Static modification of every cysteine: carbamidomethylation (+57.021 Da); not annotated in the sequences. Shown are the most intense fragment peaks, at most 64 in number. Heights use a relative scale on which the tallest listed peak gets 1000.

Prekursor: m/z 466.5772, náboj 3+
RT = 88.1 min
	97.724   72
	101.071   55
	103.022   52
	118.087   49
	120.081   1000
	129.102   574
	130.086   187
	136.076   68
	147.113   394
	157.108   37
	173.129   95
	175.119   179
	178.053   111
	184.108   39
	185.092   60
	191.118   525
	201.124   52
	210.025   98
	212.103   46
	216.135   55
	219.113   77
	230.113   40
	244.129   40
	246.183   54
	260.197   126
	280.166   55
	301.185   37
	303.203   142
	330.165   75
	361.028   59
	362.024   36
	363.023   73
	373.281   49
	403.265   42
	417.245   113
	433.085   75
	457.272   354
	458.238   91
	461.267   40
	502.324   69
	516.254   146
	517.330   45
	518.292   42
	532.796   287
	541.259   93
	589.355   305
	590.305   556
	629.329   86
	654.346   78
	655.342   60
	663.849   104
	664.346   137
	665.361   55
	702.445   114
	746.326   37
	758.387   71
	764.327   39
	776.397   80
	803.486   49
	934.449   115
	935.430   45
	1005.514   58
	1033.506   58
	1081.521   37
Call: AFDGRGNYTLGVK
Assignment confidence: 99%
Modified residues: none
Elemental formula: C62H96N18O19
Explained intensity: 52%
Bonds covered: 7 of 12
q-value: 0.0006
Taxon: Staphylococcus aureus
Precursor neutral mass: 1396.710 Da
Order taken from the database: G4-Y8, T9-L10
Peak identities:
	97.724   72 <?>
	101.071   55 <?>
	103.022   52 <?>
	118.087   49 <?>
	120.081   1000 <imm(F)>
	129.102   574 <y1-H2O>
	130.086   187 <y1-NH3>
	136.076   68 <imm(Y)>
	147.113   394 <y1>
	157.108   37 <?>
	173.129   95 <?>
	175.119   179 <?>
	178.053   111 <?>
	184.108   39 <?>
	185.092   60 <?>
	191.118   525 <a2>
	201.124   52 <?>
	210.025   98 <?>
	212.103   46 <?>
	216.135   55 <?>
	219.113   77 <b2>
	230.113   40 <?>
	244.129   40 <?>
	246.183   54 <y2>
	260.197   126 <?>
	280.166   55 <?>
	301.185   37 <?>
	303.203   142 <y3>
	330.165   75 <?>
	361.028   59 <?>
	362.024   36 <?>
	363.023   73 <?>
	373.281   49 <?>
	403.265   42 <?>
	417.245   113 <?>
	433.085   75 <?>
	457.272   354 <?>
	458.238   91 <?>
	461.267   40 <?>
	502.324   69 <?>
	516.254   146 <?>
	517.330   45 <y5>
	518.292   42 <?>
	532.796   287 <y10++>
	541.259   93 <?>
	589.355   305 <?>
	590.305   556 <y11++>
	629.329   86 <?>
	654.346   78 <?>
	655.342   60 <y12-NH3++>
	663.849   104 <y12++>
	664.346   137 <y12++ M+1>
	665.361   55 <?>
	702.445   114 <?>
	746.326   37 <?>
	758.387   71 <?>
	764.327   39 <?>
	776.397   80 <?>
	803.486   49 <?>
	934.449   115 <?>
	935.430   45 <?>
	1005.514   58 <?>
	1033.506   58 <?>
	1081.521   37 <?>

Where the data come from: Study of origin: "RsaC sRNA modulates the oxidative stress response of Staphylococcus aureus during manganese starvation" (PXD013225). Sample: Staphylococcus aureus. Enzyme used for proteolysis: trypsin.